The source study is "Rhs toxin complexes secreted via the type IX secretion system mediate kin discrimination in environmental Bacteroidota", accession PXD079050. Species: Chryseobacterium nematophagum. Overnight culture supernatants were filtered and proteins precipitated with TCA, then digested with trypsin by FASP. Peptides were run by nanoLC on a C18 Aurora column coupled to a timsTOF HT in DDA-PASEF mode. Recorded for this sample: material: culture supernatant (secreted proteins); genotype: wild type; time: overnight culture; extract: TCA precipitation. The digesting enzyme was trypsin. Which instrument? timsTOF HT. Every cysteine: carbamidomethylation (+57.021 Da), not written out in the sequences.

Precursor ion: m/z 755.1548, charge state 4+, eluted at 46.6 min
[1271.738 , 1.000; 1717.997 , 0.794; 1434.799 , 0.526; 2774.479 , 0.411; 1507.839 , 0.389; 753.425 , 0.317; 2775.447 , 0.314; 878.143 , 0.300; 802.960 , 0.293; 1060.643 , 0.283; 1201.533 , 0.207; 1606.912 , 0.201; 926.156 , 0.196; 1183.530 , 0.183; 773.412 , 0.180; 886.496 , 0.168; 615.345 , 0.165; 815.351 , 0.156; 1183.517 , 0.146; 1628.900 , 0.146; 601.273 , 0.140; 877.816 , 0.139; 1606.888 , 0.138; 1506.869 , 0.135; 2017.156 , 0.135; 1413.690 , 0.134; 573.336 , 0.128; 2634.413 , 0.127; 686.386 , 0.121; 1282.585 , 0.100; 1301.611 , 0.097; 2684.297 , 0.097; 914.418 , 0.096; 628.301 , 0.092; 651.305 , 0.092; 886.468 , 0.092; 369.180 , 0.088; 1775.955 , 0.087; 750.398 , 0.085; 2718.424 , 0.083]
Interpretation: ELGSPSQKSDDGVLVAYPNPAKDYLIIK
Confidence in the match: 90%
Monoisotopic mass: 3016.5757 Da
Share of listed intensity explained: 58%
Backbone bonds with an ion: 10 of 27
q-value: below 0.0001
Assignments: b4-18 369.180, y15^3+ 573.336, b12^2+ 601.273, y13^2+ 753.425, y14^2+ 802.960, y24^3+ 877.816, y24^3+ 13C 878.143, y9 1060.643, b12-18 1183.517, b12 1201.533, y11 1271.738, b13-18 1282.585, b14 1413.690, y12 1434.799, y15 1717.997, y25 2718.424, y26 2775.447